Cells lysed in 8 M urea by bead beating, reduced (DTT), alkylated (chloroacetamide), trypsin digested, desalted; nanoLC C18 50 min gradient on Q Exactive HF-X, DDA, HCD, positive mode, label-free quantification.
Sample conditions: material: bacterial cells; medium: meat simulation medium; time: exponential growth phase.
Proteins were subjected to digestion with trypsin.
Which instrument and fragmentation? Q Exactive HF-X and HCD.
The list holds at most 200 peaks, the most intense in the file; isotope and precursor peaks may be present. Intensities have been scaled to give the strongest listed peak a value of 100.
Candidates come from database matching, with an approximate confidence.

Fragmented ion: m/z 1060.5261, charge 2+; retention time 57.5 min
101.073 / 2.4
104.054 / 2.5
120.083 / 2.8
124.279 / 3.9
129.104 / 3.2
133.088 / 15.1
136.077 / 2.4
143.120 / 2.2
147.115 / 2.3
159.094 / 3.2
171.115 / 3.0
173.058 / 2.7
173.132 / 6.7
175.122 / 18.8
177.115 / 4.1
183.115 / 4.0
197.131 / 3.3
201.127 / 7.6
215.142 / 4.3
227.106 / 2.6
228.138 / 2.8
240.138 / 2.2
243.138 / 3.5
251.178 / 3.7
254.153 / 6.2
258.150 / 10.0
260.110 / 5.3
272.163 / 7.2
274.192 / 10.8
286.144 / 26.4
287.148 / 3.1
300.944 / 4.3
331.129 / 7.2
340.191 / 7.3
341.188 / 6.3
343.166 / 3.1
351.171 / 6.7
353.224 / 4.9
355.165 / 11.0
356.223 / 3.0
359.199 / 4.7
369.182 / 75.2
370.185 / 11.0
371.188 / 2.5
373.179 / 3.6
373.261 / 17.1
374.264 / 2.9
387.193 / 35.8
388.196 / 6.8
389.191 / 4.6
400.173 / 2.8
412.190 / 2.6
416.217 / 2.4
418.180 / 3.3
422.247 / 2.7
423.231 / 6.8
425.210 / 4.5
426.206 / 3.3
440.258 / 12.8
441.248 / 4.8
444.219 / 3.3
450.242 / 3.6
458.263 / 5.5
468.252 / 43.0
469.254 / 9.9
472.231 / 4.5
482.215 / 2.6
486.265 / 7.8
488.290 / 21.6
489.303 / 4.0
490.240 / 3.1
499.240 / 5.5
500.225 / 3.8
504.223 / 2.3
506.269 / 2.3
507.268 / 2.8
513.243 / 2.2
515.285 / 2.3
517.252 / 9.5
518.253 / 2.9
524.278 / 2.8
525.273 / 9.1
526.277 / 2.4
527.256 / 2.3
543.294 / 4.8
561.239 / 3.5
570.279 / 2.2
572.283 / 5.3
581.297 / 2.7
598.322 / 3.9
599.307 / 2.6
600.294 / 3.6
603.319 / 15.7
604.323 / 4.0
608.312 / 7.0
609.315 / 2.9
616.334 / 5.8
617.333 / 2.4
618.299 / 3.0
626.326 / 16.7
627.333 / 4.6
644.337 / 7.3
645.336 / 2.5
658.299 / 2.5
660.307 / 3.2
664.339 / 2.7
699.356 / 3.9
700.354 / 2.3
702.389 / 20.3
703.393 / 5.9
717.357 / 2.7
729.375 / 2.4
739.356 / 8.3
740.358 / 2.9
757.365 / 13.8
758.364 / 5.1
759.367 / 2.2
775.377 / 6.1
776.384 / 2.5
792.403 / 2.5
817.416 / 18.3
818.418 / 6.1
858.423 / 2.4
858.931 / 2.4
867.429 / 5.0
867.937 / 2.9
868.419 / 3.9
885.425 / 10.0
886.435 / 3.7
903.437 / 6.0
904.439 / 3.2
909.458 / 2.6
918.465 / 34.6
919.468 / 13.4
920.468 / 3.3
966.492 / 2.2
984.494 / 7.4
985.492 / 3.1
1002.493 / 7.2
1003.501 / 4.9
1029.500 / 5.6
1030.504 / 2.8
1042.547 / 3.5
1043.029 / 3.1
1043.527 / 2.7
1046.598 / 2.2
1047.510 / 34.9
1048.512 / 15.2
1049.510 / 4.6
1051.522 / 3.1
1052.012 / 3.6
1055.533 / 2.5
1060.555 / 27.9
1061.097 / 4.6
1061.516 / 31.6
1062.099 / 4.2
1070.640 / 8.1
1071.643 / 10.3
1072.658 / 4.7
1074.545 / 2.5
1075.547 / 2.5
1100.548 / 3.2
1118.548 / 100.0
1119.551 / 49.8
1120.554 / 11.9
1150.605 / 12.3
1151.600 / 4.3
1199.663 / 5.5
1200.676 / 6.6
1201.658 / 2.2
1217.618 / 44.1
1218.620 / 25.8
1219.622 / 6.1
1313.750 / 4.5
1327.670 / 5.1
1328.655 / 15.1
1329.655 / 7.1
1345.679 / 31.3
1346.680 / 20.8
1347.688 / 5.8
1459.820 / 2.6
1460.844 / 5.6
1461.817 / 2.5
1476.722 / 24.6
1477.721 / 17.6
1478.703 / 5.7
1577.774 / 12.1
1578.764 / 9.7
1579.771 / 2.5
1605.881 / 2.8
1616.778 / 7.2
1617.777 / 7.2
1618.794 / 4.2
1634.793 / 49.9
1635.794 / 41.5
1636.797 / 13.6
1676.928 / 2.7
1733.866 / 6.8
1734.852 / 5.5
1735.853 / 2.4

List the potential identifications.
DGLTVGTMQVAETDVDDVVR
Estimated confidence: high

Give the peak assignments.
y(1)	175.122
y(2)	274.192
y(3)	373.261
y(4)	488.290
y(5)	603.319
y(6)	702.389
y(7)	817.416
y(8)	918.465
y(9)	1047.510
y(10)	1118.548
y(11)	1217.618
y(12)	1345.679
y(13)	1476.722
y(14)	1577.774
y(15)	1634.793
y(16)	1733.866
y(16)^2	867.429
b(2)	173.058
b(3)	286.144
b(4)	387.193
b(5)	486.265
b(7)	644.337
b(8)	775.377
b(9)	903.437
y(9)-18	1029.500
y(12)-18	1327.670
y(12)-17	1328.655
y(12)-18^2	664.339
y(15)-18	1616.778
y(16)-18^2	858.423
b(4)-18	369.182
b(5)-18	468.252
b(6)-18	525.273
b(7)-18	626.326
b(8)-18	757.365
b(9)-18	885.425
b(10)-18	984.494
b(11)-18	1055.533
a(3)	258.150
a(4)	359.199
precursor-18^2	1051.522
int GL-28	143.120
int GL	171.115
int TV-28	173.132
int TV-18	183.115
int LT-18	197.131
int TV	201.127
int LT	215.142
int QV	228.138
int GLT-18	254.153
int MQ	260.110
int GLT	272.163
int VGTM	389.191
int GTMQ	418.180
Q immonium	101.073
M immonium	104.054
b(3) isotope	287.148
b(4)-18 isotope	370.185
b(4)-18 2nd isotope	371.188
y(3) isotope	374.264
b(4) isotope	388.196
b(5)-18 isotope	469.254
b(6)-18 isotope	526.277
y(5) isotope	604.323
b(7)-18 isotope	627.333
b(7) isotope	645.336
y(6) isotope	703.393
b(8)-18 isotope	758.364
b(8)-18 2nd isotope	759.367
b(8) isotope	776.384
y(7) isotope	818.418
y(16)-18^2 isotope	858.931
y(16)^2 isotope	867.937
b(9)-18 isotope	886.435
b(9) isotope	904.439
y(8) isotope	919.468
y(8) 2nd isotope	920.468
b(10)-18 isotope	985.492
y(9)-18 isotope	1030.504
y(9) isotope	1048.512
y(9) 2nd isotope	1049.510
y(10) isotope	1119.551
y(10) 2nd isotope	1120.554
y(11) isotope	1218.620
y(11) 2nd isotope	1219.622
y(12)-17 isotope	1329.655
y(12) isotope	1346.680
y(12) 2nd isotope	1347.688
y(13) isotope	1477.721
y(14) isotope	1578.764
y(14) 2nd isotope	1579.771
y(15)-18 isotope	1617.777
y(15)-18 2nd isotope	1618.794
y(15) isotope	1635.794
y(15) 2nd isotope	1636.797

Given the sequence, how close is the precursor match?
The mass error is +12.9 ppm, as the calculated m/z is 1060.5124.

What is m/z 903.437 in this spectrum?
m/z 903.437 is due to b(9), that is, the first 9 residues (DGLTVGTMQ), charge 1+.

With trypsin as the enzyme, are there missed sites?
No, none.

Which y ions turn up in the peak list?
y1, y2, y3, y4, y5, y6, y7, y8, y9, y10, y11, y12, y13, y14, y15 and y16.